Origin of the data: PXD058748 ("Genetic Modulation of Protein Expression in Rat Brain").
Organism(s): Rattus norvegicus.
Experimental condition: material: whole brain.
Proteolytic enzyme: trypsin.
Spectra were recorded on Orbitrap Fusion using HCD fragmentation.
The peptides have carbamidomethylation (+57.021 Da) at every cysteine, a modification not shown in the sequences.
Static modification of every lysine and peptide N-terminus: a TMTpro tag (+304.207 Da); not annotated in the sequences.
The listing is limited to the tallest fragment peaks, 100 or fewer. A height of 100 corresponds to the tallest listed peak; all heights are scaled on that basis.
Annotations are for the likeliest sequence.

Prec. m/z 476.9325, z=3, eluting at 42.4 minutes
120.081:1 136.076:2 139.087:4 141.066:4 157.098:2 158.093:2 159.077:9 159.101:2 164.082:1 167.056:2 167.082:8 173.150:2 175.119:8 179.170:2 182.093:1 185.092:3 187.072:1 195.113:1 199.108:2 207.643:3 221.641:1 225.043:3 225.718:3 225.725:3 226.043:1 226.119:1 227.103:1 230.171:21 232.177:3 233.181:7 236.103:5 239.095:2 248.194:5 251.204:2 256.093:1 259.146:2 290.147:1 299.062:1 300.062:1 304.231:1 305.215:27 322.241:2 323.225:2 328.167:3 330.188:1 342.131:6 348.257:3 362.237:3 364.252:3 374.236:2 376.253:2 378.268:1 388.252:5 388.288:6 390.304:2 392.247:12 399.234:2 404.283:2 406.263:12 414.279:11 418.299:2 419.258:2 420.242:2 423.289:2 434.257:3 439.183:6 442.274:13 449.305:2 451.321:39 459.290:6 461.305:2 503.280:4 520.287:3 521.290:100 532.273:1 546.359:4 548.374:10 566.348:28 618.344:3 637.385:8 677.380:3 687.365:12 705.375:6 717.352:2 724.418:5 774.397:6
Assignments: y1 +K (451.321); y2 +D (566.348); y3 +A (637.385); y4 +S (724.418); b1 +T (406.263); b2 +D (521.290); b3 +P (618.344); b4 +S (705.375); b2-H2O (503.280); b4-H2O (687.365); b5-H2O (774.397); a1 (378.268); a4 (677.380); internal SA-H2O (141.066); internal PS-CO (157.098); internal SA (159.077); internal PS-H2O (167.082); internal PS (185.092); internal AD (187.072); cleaved tag (305.215)
Sequences that fit:
* TDPSSADK (prob. 0.99)
Modified residues: only the fixed ones
Molecular formula: C48[13C]14H103N11[15N]4O22
Error: +0.2 ppm
Explained intensity: 55%
Source protein: GrpE protein homolog 1, mitochondrial (Grpel1, P97576)
Position in protein: 51-58
Species: Rattus norvegicus